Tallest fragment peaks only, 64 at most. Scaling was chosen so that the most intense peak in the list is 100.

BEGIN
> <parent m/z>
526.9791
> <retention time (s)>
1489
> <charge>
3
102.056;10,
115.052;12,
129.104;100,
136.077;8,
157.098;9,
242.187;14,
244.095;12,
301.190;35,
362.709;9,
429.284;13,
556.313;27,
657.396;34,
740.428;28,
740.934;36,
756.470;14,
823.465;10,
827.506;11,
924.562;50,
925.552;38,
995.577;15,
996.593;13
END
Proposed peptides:
1) VGGEIKAPAVDIKGPK (confidence 0.99)
Modifications: none; Elemental formula: C71H123N19O21; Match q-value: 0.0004; Taxon: Mus musculus; Residues the ladder does not order: G3-K6, D11-I12, G14-K16
Labelled peaks: 102.056 is immonium E | 115.052 is int. GG | 129.104 is a2 | 157.098 is b2 | 242.187 is int. IK | 244.095 is int. GGE | 301.190 is y3 | 429.284 is y4 | 657.396 is y6 | 740.428 is y15²⁺ | 740.934 is y15²⁺ isotope | 756.470 is y7 | 823.465 is b9 | 827.506 is y8 | 924.562 is y9 | 995.577 is y10

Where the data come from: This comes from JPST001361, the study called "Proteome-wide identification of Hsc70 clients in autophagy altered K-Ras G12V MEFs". The sample is from Mus musculus. Sample details: strain: mouse embryonic fibroblasts, K-Ras G12V; material: cells; extract: Hsc70 co-immunoprecipitation. The peptides come from proteins digested with trypsin. Acquired on Q Exactive.